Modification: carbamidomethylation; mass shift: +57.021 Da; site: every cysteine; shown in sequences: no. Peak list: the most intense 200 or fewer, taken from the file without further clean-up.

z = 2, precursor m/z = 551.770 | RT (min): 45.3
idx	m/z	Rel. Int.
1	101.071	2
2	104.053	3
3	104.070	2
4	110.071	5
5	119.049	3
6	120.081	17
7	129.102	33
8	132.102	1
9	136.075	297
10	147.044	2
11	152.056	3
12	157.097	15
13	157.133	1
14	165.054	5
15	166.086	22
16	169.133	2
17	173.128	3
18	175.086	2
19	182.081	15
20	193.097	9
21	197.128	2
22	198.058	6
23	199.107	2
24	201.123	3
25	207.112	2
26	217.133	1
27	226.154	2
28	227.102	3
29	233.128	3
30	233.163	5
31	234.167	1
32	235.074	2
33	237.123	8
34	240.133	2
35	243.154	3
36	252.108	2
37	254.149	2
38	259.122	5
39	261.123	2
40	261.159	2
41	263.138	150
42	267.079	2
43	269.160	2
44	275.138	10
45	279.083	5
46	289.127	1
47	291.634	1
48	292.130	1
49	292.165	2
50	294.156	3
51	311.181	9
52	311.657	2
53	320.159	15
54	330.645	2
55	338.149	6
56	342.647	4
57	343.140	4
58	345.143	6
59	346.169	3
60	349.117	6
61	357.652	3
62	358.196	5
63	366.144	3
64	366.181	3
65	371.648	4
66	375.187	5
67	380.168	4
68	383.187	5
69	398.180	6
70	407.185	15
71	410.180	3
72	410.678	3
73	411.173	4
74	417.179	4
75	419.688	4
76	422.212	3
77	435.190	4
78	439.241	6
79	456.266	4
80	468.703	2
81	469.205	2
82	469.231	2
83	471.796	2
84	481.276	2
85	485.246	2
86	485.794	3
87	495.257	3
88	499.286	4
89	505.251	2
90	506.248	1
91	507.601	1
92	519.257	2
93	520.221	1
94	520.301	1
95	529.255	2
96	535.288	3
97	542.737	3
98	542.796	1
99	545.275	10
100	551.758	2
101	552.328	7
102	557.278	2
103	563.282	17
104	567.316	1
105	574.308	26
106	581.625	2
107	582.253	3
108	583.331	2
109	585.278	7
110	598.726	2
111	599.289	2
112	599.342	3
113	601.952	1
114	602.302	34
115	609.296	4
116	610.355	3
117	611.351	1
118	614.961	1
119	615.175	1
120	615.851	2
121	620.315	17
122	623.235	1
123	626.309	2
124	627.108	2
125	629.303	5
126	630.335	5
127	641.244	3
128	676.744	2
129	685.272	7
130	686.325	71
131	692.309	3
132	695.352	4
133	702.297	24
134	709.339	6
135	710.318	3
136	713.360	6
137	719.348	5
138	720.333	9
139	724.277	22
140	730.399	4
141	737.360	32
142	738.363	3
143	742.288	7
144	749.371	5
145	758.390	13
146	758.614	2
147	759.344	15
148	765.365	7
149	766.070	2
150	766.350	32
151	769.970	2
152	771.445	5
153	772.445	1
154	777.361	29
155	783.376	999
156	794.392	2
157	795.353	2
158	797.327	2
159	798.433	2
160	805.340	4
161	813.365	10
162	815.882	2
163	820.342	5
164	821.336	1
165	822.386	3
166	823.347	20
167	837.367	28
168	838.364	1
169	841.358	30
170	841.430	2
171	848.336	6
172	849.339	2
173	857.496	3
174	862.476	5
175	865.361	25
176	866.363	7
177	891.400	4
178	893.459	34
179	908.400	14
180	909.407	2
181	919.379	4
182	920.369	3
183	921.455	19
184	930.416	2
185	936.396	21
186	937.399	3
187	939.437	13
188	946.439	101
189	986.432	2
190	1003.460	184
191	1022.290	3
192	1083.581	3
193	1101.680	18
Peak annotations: 182.081 = y1 +Y, 345.143 = y2 +Y, 629.303 = y4 +RQ, 686.325 = y5 +G, 783.376 = y6 +P, 946.439 = y7 +Y, 1003.460 = y8 +G, 157.097 = b2 +VG, 320.159 = b3 +Y, 630.335 = b6 +PGR, 758.390 = b7 +Q, 921.455 = b8 +Y, 766.350 = y6-NH3, 986.432 = y8-NH3, 129.102 = a2, 292.165 = a3, 730.399 = a7, 893.459 = a8, 233.128 = int. YP-CO, 261.123 = int. YP, 292.130 = int. QY, 311.181 = int. PGR, 439.241 = int. PGRQ, 505.251 = int. GRQY, 602.302 = int. PGRQY, 101.071 = immonium Q, 136.075 = immonium Y
Rank 1: VGYPGRQYY
Match confidence: firm
Theoretical neutral mass: 1101.5243 Da
Backbone bonds with an ion: 8 of 8
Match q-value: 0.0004
Residues whose order the peaks leave open: none

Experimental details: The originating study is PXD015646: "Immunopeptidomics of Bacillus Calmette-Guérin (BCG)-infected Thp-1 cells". Sample conditions: organism: Homo sapiens infected with Mycobacterium bovis BCG; strain: THP-1; material: macrophage-like cells (PMA-differentiated); treatment: infection with BCG-GFP; extract: HLA class I-bound peptides (W6/32 immunoprecipitation); fraction: pooled odd HPLC fractions. No protease was used to prepare these peptides. Instrument: Orbitrap Fusion Lumos.